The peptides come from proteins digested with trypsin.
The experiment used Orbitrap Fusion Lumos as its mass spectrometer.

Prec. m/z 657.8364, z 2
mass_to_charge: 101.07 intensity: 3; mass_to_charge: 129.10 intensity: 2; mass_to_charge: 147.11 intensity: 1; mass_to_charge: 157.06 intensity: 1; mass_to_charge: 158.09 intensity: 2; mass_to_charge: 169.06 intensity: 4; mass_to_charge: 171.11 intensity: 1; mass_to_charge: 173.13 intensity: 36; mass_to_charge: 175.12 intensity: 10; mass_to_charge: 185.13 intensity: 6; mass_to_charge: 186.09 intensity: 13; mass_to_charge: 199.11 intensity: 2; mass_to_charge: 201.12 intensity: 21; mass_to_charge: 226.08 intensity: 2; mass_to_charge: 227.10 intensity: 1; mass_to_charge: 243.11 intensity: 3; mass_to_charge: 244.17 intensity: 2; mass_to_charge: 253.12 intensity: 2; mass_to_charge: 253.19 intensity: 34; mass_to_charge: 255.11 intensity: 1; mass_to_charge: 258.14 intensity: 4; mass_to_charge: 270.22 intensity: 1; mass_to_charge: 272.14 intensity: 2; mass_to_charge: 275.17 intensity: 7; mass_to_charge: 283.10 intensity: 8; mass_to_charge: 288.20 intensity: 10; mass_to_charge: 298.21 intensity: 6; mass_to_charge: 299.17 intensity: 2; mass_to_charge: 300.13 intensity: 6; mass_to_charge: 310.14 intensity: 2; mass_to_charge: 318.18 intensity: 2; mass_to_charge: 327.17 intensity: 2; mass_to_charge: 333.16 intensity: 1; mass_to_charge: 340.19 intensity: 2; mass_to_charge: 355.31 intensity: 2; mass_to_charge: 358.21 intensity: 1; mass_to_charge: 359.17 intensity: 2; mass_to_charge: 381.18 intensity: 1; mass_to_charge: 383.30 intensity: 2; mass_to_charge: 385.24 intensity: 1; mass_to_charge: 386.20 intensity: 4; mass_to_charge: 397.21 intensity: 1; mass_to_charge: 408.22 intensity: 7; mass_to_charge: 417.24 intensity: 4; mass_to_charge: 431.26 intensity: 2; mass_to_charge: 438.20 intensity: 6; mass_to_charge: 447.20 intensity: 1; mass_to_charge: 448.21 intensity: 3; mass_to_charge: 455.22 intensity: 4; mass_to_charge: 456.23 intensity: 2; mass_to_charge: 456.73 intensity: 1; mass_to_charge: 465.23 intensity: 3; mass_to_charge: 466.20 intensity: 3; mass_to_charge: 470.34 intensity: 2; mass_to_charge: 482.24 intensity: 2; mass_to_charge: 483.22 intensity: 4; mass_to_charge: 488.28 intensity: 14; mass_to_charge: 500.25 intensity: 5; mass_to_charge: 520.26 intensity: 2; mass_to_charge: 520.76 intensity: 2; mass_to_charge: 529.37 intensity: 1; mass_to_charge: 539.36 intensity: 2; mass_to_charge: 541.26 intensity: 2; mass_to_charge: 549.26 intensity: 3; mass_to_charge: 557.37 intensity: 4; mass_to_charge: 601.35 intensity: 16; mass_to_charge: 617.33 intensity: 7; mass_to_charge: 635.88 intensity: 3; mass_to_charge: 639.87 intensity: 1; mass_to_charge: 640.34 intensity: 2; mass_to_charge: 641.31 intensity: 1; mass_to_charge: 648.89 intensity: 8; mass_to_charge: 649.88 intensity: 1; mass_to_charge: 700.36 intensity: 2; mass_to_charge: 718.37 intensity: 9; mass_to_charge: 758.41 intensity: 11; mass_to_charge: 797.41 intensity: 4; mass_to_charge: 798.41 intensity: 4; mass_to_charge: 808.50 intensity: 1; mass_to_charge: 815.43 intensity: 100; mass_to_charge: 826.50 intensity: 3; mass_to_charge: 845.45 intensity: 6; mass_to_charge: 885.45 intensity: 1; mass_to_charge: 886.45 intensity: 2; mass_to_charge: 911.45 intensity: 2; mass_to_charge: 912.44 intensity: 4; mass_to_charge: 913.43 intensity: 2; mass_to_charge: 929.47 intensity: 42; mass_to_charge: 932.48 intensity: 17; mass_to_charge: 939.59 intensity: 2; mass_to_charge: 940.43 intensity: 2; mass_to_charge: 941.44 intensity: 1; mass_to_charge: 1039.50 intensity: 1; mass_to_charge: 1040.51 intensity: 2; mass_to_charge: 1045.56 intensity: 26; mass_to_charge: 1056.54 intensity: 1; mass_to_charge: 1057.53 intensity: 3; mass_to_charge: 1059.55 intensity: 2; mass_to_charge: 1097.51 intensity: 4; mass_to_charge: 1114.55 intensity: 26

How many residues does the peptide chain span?
Number of residues: 12.

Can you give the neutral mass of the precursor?
Multiplying (m/z − 1.00728) by 2 gives a neutral mass of 1313.658 Da.

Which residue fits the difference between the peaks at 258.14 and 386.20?
The residue matching the gap of 128.06 is glutamine (Q), residue mass 128.06.

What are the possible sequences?
* SLGQNPTEAELR [0.99]

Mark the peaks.
815.43 -> y(7)+; 929.47 -> y(8)+; 173.13 -> a(2)+; 1114.55 -> y(10)+; 201.12 -> b(2)+; 488.28 -> y(4)+; 186.09 -> internal GQ; 288.20 -> y(2)+; 175.12 -> y(1)+; 718.37 -> y(6)+; 617.33 -> y(5)+; 408.22 -> y(7)++; 300.13 -> internal GQN; 500.25 -> b(5)+; 386.20 -> b(4)+; 1097.51 -> y(10)-NH3+; 912.44 -> y(8)-NH3+; 797.41 -> y(7)-H2O+; 417.24 -> y(3)+; 258.14 -> b(3)+; 483.22 -> b(5)-NH3+; 549.26 -> y(10)-NH3++; 1057.53 -> y(9)+; 243.11 -> internal QN; 101.07 -> imm(Q); 456.23 -> y(8)-H2O++; 482.24 -> b(5)-H2O+; 520.76 -> y(9)-NH3++; 299.17 -> internal LGQ; 520.26 -> y(9)-H2O++; 1040.51 -> y(9)-NH3+; 158.09 -> y(1)-NH3+; 199.11 -> internal PT; 700.36 -> y(6)-H2O+; 641.31 -> internal PTEAEL; 358.21 -> a(4)+; 171.11 -> internal LG; 456.73 -> y(8)-NH3++

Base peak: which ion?
m/z 815.43 is assigned as y(7)+, that is, the last 7 residues (PTEAELR), charge 1+.

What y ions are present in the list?
y1, y2, y3, y4, y5, y6, y7, y8, y9 and y10.

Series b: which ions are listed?
b2, b3, b4 and b5.